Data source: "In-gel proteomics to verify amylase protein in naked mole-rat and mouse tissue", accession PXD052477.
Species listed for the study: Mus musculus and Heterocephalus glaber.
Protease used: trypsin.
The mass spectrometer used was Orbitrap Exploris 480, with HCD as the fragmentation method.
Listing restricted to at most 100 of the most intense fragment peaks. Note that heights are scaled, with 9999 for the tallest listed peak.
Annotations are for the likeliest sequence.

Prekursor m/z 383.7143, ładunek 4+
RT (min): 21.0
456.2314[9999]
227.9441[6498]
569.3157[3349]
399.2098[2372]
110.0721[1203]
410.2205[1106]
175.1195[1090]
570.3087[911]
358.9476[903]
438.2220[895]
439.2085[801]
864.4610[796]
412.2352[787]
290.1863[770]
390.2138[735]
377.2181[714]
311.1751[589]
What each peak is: 175.1195 y1+ | 399.2098 y3+ | 456.2314 y4+ | 569.3157 y5+ | 358.9476 y12++++ | 864.4610 b7+ | 438.2220 y4-H2O+ | 439.2085 y4-NH3+ | 390.2138 y7-NH3++ | 110.0721 H immonium
Peptide call: VHKEIEQVIGSHR
How sure: fairly high
Modifications: none | Molecular formula: C66H110N22O20 | Calculated monoisotopic mass: 1530.8267 Da | Mass error: +0.9 ppm | Backbone bonds with an ion: 6 of 12 | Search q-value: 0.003 | Neutral mass: 1530.828 Da | Order not shown by the fragments: H2-Q7, S11-H12